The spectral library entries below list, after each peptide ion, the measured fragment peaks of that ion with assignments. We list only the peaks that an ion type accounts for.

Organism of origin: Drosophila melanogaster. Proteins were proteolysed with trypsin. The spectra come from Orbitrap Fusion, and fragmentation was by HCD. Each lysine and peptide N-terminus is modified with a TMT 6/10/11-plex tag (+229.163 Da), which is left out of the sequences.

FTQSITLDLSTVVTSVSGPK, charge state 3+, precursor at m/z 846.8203
173.129 : 0.04 int SI-CO
183.113 : 0.03 int SI-H2O
187.144 : 0.05 int IT-CO
201.124 : 0.14 int SI
215.139 : 0.08 int IT
229.119 : 0.09 int LD
230.171 : 0.23 intact tag
330.166 : 0.47 int TLD
376.276 : 0.20 y1
377.239 : 0.05 b1
443.251 : 0.06 int ITLD
473.329 : 0.60 y2
478.287 : 0.05 b2
530.351 : 0.74 y3
599.373 : 0.04 y4-H2O
606.346 : 0.17 b3
617.383 : 1.00 y4
675.368 : 0.10 b4-H2O
693.379 : 0.29 b4
716.452 : 0.21 y5
759.928 : 0.04 y13^2+
778.469 : 0.05 a5
788.453 : 0.07 b5-H2O
803.485 : 0.21 y6
806.463 : 0.63 b5
889.501 : 0.15 b6-H2O
904.533 : 0.24 y7
907.511 : 0.26 b6
1002.586 : 0.04 b7-H2O
1003.600 : 0.17 y8
1020.596 : 0.10 b7
1135.623 : 0.51 b8
1248.708 : 0.07 b9
1418.778 : 0.05 b11-H2O
1419.781 : 0.06 b11-H2O M+1
Confidence: confident, 99%

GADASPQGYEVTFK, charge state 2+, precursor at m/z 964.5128
136.076 : 0.03 immonium Y
226.119 : 0.08 int PQ
230.170 : 0.53 intact tag
259.197 : 0.03 a1
283.140 : 0.06 int PQG
287.192 : 0.10 b1
330.234 : 0.10 a2
350.135 : 0.02 int GYE
358.229 : 0.12 b2
376.276 : 0.34 y1
446.204 : 0.04 int PQGY
473.256 : 1.00 b3
516.299 : 0.04 a4
523.345 : 0.28 y2
544.294 : 0.37 b4
575.247 : 0.08 int PQGYE
603.331 : 0.25 a5
613.315 : 0.07 b5-H2O
624.393 : 0.39 y3
631.326 : 0.59 b5
674.315 : 0.04 int PQGYEV
723.461 : 0.20 y4
728.378 : 0.02 b6
828.443 : 0.06 a7
834.494 : 0.02 y5-H2O
852.505 : 0.12 y5
856.438 : 0.13 b7
913.459 : 0.12 b8
955.508 : 0.04 prec-H2O^2+
1015.568 : 0.06 y6
1048.528 : 0.06 a9
1072.589 : 0.15 y7
1076.523 : 0.09 b9
1177.571 : 0.03 a10
1183.623 : 0.02 y8-NH3
1200.649 : 0.02 y8
1205.566 : 0.16 b10
1297.701 : 0.19 y9
1304.635 : 0.07 b11
1384.734 : 0.04 y10
1387.672 : 0.02 b12-H2O
1405.682 : 0.03 b12
1455.771 : 0.05 y11
Confidence: confident, 99%

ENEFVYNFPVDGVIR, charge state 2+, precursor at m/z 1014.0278
120.081 : 0.05 immonium F
136.076 : 0.04 immonium Y
158.092 : 0.03 y1-NH3
169.134 : 0.03 int PV-CO
175.119 : 0.21 y1
197.128 : 0.02 int PV
230.170 : 0.29 intact tag
244.093 : 0.02 int NE
271.176 : 0.10 y2-NH3
272.124 : 0.03 int VDG
278.113 : 0.03 int YN
288.203 : 0.03 y2
312.155 : 0.06 int PVD
331.218 : 0.12 a1
359.212 : 0.16 b1
369.176 : 0.06 int PVDG
391.161 : 0.03 int NEF
427.266 : 0.03 y4-NH3
444.292 : 1.00 y4
445.261 : 0.04 a2
468.245 : 0.05 int PVDGV
473.255 : 0.11 b2
542.293 : 0.03 y5-NH3
559.319 : 0.03 y5
574.303 : 0.16 a3
581.329 : 0.02 int PVDGVI
602.298 : 0.33 b3
721.371 : 0.12 a4
738.414 : 0.03 y7-NH3
749.366 : 0.37 b4
755.440 : 0.13 y7
820.440 : 0.07 a5
830.424 : 0.02 b5-H2O
848.435 : 0.32 b5
902.509 : 0.08 y8
983.503 : 0.03 a6
999.525 : 0.02 y9-NH3
1005.021 : 0.02 prec-H2O^2+
1005.513 : 0.05 prec-NH3^2+
1011.498 : 0.13 b6
1016.552 : 0.07 y9
1097.545 : 0.03 a7
1108.516 : 0.02 b7-NH3
1125.541 : 0.19 b7
1179.615 : 0.13 y10
1244.614 : 0.04 a8
1272.609 : 0.09 b8
1278.683 : 0.06 y11
1425.751 : 0.07 y12
1554.792 : 0.02 y13
1583.759 : 0.02 b11
1668.836 : 0.04 y14
Confidence: confident, 99%